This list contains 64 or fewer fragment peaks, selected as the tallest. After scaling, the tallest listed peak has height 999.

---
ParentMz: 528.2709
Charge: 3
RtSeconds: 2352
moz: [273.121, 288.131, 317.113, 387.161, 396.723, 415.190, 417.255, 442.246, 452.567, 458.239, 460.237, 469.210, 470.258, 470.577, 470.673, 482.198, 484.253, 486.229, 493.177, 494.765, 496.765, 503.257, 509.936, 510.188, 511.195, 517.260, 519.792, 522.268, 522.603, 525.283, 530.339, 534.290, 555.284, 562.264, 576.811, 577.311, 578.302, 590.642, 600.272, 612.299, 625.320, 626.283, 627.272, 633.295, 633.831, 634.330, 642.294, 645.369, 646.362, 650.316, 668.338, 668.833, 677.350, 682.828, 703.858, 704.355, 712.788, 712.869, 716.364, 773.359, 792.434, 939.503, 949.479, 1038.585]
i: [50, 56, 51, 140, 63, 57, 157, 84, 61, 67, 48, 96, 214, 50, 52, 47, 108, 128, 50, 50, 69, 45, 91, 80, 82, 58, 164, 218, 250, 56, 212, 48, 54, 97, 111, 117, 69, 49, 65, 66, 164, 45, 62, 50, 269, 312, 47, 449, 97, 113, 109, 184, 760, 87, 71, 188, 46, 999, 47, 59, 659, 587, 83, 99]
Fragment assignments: 273.121 = internal ASN; 387.161 = internal ASNN; 396.723 = y6++; 417.255 = y3; 470.258 = y7++; 519.792 = y8++; 522.268 = parent-H2O+++; 522.603 = parent-NH3+++; 530.339 = y4; 576.811 = y9++; 577.311 = y9++ M+1; 625.320 = y10-NH3++; 626.283 = b7-H2O; 627.272 = b7-NH3; 633.831 = y10++; 634.330 = y10++ M+1; 645.369 = y5; 668.338 = y11-H2O++; 668.833 = y11-NH3++; 677.350 = y11++; 703.858 = y12-H2O++; 704.355 = y12-NH3++; 712.869 = y12++; 773.359 = b8-H2O; 792.434 = y6; 939.503 = y7; 1038.585 = y8
Possible peptides:
1. GTASNNVFFDINKR | 0.99
PTMs: none | Chemical formula: C69H107N21O22 | Calculated mass: 1581.7900 Da | Precursor error: +0.6 ppm | Bond coverage: 10 of 13 | Observed mass: 1581.791 Da | Order not fixed by the main ion series: G1-T2, N12-R14

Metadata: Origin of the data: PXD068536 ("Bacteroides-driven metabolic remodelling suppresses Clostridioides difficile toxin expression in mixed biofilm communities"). Origin (species): Phocaeicola dorei CL02T00C15. Experimental condition: strain: CL02T00C15; medium: SAB+ broth. Digestion protease: trypsin. Measured on timsTOF Pro.